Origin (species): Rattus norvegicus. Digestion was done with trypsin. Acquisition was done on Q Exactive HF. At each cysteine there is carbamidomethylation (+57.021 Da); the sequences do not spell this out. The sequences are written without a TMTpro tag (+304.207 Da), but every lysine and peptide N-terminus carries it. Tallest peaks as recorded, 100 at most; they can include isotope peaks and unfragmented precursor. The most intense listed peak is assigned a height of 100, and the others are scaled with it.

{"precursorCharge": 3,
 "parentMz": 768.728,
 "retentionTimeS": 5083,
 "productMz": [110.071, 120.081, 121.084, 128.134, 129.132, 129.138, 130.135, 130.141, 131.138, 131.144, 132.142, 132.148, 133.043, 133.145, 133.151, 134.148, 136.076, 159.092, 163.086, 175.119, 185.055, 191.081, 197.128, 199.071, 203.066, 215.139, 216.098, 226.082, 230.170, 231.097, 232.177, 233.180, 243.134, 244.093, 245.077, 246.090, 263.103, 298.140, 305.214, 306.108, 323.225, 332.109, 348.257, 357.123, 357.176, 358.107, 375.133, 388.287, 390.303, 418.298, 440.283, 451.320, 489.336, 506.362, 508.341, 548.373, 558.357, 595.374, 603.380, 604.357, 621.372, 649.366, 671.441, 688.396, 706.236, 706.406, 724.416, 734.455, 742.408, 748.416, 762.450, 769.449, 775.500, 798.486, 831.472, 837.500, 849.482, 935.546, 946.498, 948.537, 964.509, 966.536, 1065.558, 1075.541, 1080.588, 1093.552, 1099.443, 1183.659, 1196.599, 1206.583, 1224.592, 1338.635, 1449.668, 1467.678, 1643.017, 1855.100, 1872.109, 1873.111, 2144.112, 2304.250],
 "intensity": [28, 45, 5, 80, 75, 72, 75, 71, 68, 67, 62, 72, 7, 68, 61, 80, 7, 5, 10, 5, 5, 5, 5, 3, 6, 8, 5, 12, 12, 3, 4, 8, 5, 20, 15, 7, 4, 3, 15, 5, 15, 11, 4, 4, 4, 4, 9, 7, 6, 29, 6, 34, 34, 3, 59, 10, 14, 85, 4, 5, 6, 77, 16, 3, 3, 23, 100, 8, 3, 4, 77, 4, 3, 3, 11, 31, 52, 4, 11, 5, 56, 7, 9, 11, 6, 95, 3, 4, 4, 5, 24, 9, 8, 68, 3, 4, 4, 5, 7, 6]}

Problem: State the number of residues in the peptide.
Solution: 15 residues long.

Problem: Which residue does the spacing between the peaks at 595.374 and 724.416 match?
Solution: Gap: 129.042 | Match: glutamate (E) | Residue mass: 129.043

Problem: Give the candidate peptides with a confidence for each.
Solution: LACLSDEMNEIESGK 99%

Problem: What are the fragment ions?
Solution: y1 +K = 451.320, y2 +G = 508.341, y3 +S = 595.374, y4 +E = 724.416, y5 +I = 837.500, y6 +E = 966.536, y7 +N = 1080.588, b1 +L = 418.298, b2 +A = 489.336, b3 +C = 649.366, b4 +L = 762.450, b5 +S = 849.482, b6 +D = 964.509, b7 +E = 1093.552, b8 +M = 1224.592, b9 +N = 1338.635, b10 +E = 1467.678, y4-H2O = 706.406, y6-H2O = 948.537, b5-H2O = 831.472, b6-H2O = 946.498, b7-H2O = 1075.541, b8-H2O = 1206.583, b10-H2O = 1449.668, a1 = 390.303, a3 = 621.372, a4 = 734.455, a7 = 1065.558, a8 = 1196.599, int(SD-H2O) = 185.055, int(SD) = 203.066, int(EI-CO) = 215.139, int(NE-CO) = 216.098, int(NE-H2O) = 226.082, int(EI) = 243.134, int(NE) = 244.093, int(DE) = 245.077, int(MN) = 246.090, int(SDE) = 332.109, int(EMN-H2O) = 357.123, int(NEI) = 357.176, int(EMN) = 375.133, imm C(cam) = 133.043, whole tag = 305.214, reporter = 128.134, reporter = 129.132, reporter = 129.138, reporter = 130.135, reporter = 130.141, reporter = 131.138, reporter = 131.144, reporter = 132.142, reporter = 132.148, reporter = 133.145, reporter = 133.151, reporter = 134.148

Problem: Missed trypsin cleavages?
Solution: None were missed.

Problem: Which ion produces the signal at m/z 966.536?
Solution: m/z 966.536, ion y6, the last 6 residues (EIESGK), charge 1+.

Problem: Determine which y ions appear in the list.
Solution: y1, y2, y3, y4, y5, y6 and y7.

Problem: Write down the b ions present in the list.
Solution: b1, b2, b3, b4, b5, b6, b7, b8, b9 and b10.